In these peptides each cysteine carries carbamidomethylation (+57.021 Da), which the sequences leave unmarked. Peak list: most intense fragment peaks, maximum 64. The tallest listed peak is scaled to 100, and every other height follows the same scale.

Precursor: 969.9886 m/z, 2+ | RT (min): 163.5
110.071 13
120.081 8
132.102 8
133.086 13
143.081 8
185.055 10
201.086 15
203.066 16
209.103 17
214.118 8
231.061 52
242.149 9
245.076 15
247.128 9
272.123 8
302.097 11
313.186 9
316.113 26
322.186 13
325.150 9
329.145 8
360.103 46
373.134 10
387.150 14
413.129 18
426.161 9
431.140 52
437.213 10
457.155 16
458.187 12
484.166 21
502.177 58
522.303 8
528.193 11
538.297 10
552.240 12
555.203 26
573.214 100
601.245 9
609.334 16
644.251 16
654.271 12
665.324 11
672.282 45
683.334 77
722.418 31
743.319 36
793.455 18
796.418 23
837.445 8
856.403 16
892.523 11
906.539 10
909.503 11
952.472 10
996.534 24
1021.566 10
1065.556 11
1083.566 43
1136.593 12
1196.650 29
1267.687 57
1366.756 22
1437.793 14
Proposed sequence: DDEAAAVALSSLIHALDDL (99%)
Elemental formula: C83H135N21O32 | Monoisotopic mass: 1937.9582 Da | Precursor mass error: +2.3 ppm | Share of listed intensity explained: 77% | Measured neutral mass: 1937.963 Da | Order not fixed by the main ion series: H14-D17
Identified fragments: imm H (110.071); y1+ (132.102); AA internal (143.081); EA internal (201.086); a2+ (203.066); HA internal (209.103); AAA internal (214.118); b2+ (231.061); AAV internal (242.149); DE internal (245.076); y2+ (247.128); EAA internal (272.123); AAAV internal (313.186); DEA internal (316.113); IHA internal (322.186); b3+ (360.103); DEAA internal (387.150); b4-H2O+ (413.129); b4+ (431.140); HALD internal (437.213); b5-H2O+ (484.166); b5+ (502.177); b6-H2O+ (555.203); b6+ (573.214); b7-H2O+ (654.271); y6-H2O+ (665.324); b7+ (672.282); y6+ (683.334); b8+ (743.319); y7+ (796.418); b9+ (856.403); y8+ (909.503); y9+ (996.534); y10-H2O+ (1065.556); y10+ (1083.566); y11+ (1196.650); y12+ (1267.687); y13+ (1366.756); y14+ (1437.793)

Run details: Material from Homo sapiens was analysed. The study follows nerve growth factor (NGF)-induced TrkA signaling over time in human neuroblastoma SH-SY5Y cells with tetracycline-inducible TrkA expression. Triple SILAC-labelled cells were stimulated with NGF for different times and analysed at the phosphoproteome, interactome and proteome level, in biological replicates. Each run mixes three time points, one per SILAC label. Conditions of this sample: strain: SH-SY5Y; material: cells; genotype: tetracycline-inducible TrkA expression, induced; treatment: NGF, unstimulated control (SILAC mix); method: Q Exactive, triple SILAC labelling; silac time points: 0, 10, 45 min. Ion dissociation was performed by HCD.